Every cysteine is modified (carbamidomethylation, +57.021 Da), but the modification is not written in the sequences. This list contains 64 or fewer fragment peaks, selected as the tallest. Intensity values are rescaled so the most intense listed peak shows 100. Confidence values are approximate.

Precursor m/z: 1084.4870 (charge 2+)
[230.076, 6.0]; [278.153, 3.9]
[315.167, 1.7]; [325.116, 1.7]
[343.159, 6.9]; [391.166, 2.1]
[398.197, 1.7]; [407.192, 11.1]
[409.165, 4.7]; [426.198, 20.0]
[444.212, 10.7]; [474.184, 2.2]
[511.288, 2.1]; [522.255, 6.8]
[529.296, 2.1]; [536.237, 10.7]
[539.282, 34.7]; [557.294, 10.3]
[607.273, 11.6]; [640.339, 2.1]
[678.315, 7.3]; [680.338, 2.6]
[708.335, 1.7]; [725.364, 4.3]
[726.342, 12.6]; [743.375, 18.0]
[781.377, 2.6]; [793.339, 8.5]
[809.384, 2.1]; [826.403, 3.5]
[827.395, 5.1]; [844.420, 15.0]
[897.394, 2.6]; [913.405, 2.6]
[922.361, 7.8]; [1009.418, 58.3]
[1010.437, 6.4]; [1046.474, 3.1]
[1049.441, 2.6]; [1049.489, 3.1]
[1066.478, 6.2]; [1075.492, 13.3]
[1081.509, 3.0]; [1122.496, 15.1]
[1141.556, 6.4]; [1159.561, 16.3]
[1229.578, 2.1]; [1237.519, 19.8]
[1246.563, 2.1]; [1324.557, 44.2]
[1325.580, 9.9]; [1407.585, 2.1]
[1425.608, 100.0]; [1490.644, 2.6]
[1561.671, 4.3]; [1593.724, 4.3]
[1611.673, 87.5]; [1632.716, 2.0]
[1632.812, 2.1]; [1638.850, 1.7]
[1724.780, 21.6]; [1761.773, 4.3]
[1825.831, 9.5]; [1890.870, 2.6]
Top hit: DNLTLWTSDISEDAAEEMK
How sure: 0.99
Alternative assignments: nothing close
Molecular formula: C91H142N22O37S | Bonds covered: 15 of 18 | Precursor neutral mass: 2166.959 Da
Labelled peaks:
1425.61	y13
1611.67	y14
1009.42	y9
1324.56	y12
539.28	b5-H2O
1724.78	y15
426.20	b4-H2O
1237.52	y11
743.38	b6
1159.56	b10
1122.50	y10
844.42	b7
1075.49	p-H2O(2+)
726.34	b6-NH3
607.27	y5
407.19	y3
536.24	y4
444.21	b4
557.29	b5
1825.83	y16
793.34	y7
678.32	y6
343.16	b3
1141.56	b10-H2O
230.08	b2
827.40	b7-NH3
725.36	b6-H2O
1561.67	b14
1761.77	b16
278.15	y2
826.40	b7-H2O
1046.47	b9
913.41	y16(2+)
1490.64	b13
529.30	a5
1229.58	b11-NH3
1407.59	y13-H2O
1632.72	b15
315.17	a3

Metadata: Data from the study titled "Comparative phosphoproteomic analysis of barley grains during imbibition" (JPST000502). Embryos from imbibed half-grains were extracted in 8 M urea, digested with Lys-C and trypsin, and SDB-XC desalted. Phosphopeptides were enriched by HAMMOC titania tips and analysed by LC-MS/MS on a TripleTOF 5600. Recorded for this sample: organism: Hordeum vulgare; strain: Golden Promise; material: embryo; extract: phosphopeptide enrichment (HAMMOC, titania). enzyme=trypsin. Acquisition instrument: TripleTOF 5600.